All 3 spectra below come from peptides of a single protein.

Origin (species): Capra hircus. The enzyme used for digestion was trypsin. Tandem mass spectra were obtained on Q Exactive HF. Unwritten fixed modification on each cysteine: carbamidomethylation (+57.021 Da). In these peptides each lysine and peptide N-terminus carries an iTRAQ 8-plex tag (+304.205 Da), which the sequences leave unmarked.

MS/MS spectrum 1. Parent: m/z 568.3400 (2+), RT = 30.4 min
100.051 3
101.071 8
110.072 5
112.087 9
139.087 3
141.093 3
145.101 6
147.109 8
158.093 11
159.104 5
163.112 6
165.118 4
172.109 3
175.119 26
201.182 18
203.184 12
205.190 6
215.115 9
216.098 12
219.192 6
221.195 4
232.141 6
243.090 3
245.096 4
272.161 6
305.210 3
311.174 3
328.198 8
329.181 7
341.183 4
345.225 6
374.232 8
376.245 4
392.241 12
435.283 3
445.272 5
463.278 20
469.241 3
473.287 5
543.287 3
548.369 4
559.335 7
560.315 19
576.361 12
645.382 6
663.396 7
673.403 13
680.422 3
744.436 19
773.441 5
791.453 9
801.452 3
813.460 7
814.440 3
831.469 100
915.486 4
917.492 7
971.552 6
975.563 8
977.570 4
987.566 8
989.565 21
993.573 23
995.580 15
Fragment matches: y1 +R 175.119, y2 +G 232.141, y3 +L 345.225, y4 +Q 473.287, y5 +S 560.315, y6 +I 673.403, y7 +A 744.436, b1 +S 392.241, b2 +A 463.278, b3 +I 576.361, b4 +S 663.396, b5 +Q 791.453, y1-NH3 158.093, y2-NH3 215.115, y3-NH3 328.198, y5-NH3 543.287, b2-H2O 445.272, b4-H2O 645.382, b5-H2O 773.441, a2 435.283, a3 548.369, prec-H2O²⁺ 559.335, internal AIS 272.161, internal ISQ-H2O 311.174, internal ISQ 329.181, imm Q 101.071, imm R-NH3 112.087, whole tag 305.210
Candidate sequences:
  SAISQLGR [almost certain]

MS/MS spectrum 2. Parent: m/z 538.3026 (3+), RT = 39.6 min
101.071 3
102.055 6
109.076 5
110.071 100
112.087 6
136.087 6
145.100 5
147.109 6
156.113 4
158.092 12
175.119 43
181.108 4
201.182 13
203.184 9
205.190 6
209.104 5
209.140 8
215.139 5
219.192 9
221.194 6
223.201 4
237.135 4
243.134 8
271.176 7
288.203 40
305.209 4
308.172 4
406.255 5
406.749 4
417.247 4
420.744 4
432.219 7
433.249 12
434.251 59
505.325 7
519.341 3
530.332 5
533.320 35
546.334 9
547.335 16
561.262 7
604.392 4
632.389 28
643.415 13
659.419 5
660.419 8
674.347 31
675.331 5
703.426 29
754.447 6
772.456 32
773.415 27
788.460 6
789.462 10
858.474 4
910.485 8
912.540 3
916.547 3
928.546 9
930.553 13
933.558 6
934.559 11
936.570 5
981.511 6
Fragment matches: y1 +R 175.119, y3 +QE 432.219, y4 +E 561.262, y5 +L 674.347, y6 +V 773.415, y7 +H 910.485, y8 +A 981.511, b1 +E 434.251, b2 +V 533.320, b3 +V 632.389, b4 +A 703.426, b5²⁺ +H 420.744, y1-NH3 158.092, a1 406.255, a2 505.325, a3 604.392, internal AH-CO 181.108, internal AH 209.104, internal HV-CO 209.140, internal LE-CO 215.139, internal HV 237.135, internal LE 243.134, internal VAH 308.172, imm Q 101.071, imm E 102.055, imm H 110.071, imm R-NH3 112.087
Candidate sequences:
  EVVAHVLEQER [almost certain]

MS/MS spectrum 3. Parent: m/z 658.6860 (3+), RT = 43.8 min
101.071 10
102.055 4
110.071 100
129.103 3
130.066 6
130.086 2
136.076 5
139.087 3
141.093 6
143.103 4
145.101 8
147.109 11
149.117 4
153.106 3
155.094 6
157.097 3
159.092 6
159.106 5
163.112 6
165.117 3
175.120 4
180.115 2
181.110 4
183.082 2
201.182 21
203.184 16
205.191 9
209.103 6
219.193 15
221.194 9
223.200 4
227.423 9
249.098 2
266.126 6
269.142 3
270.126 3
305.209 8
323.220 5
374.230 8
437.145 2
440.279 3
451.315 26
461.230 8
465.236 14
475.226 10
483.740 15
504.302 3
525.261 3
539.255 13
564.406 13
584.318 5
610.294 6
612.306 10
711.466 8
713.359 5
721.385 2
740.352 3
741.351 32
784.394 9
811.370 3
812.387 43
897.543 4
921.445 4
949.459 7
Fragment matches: y1 +K 451.315, y3 +FL 711.466, y4 +W 897.543, b1 +C 465.236, b2 +F 612.306, b3 +E 741.351, b4 +A 812.387, b5²⁺ +H 475.226, b6²⁺ +Q 539.255, a2 584.318, a3 713.359, a4 784.394, internal AH 209.103, internal HQ 266.126, imm Q 101.071, imm E 102.055, imm H 110.071, imm W 159.092, whole tag 305.209
Candidate sequences:
  CFEAHQWFLK [almost certain]

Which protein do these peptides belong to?
Protein PML (PML, A0A8C2P6G4).

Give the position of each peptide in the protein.
CFEAHQWFLK (160-169), SAISQLGR (272-279), EVVAHVLEQER (294-304).

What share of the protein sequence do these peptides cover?
Sequence coverage: 29/877 residues, 3%.